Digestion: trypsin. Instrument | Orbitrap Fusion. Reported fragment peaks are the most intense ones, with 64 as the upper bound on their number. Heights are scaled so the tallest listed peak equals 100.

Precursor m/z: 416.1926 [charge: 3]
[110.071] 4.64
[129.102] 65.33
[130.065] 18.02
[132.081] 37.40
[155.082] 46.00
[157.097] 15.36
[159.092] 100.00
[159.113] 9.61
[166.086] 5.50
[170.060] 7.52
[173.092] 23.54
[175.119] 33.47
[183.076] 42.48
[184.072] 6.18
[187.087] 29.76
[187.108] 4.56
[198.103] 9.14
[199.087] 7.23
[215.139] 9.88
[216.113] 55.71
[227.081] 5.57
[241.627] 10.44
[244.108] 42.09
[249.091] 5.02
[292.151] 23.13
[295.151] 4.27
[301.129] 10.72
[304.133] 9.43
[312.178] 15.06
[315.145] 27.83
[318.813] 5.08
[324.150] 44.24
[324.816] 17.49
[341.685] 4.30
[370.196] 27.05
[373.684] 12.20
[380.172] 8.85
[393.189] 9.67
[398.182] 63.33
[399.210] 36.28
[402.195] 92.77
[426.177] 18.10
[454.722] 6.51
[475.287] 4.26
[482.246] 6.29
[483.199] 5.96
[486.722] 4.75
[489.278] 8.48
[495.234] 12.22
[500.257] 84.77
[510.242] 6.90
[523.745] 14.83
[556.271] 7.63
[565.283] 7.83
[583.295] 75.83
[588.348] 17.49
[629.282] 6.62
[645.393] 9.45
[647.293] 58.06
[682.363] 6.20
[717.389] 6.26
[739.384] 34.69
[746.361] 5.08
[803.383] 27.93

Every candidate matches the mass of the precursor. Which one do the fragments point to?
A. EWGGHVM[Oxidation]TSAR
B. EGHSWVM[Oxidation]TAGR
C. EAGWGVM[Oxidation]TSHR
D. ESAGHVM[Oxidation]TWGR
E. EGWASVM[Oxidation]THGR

Pick C, EAGWGVM[Oxidation]TSHR. b and y ions matched: 1 for A, 1 for B, 12 for C, 1 for D and 3 for E.

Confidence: 0.99
Assignments: 110.07 = Imm-H, 129.10 = int. GV-28, 157.10 = int. GV, 159.09 = Imm-W, 173.09 = a2, 175.12 = y1, 183.08 = b2-18, 216.11 = int. GW-28, 241.63 = y4-18(2+), 244.11 = int. GW, 249.09 = int. M[Oxidation]T, 292.15 = y5-64(2+), 295.15 = y2-17, 301.13 = int. GWG, 304.13 = int. GVM[Oxidation], 312.18 = y2, 315.15 = y5-18(2+), 324.15 = y5(2+), 341.69 = y6-64(2+), 370.20 = y7-64(2+), 373.68 = y6(2+), 393.19 = y7-18(2+), 399.21 = y3, 402.20 = y7(2+), 426.18 = b4-18, 482.25 = y4-18, 483.20 = b5-18, 486.72 = y8-17(2+), 495.23 = y8(2+), 500.26 = y4, 523.75 = y9(2+), 583.30 = y5-64, 629.28 = y5-18, 647.29 = y5, 682.36 = y6-64, 739.38 = y7-64, 746.36 = y6, 803.38 = y7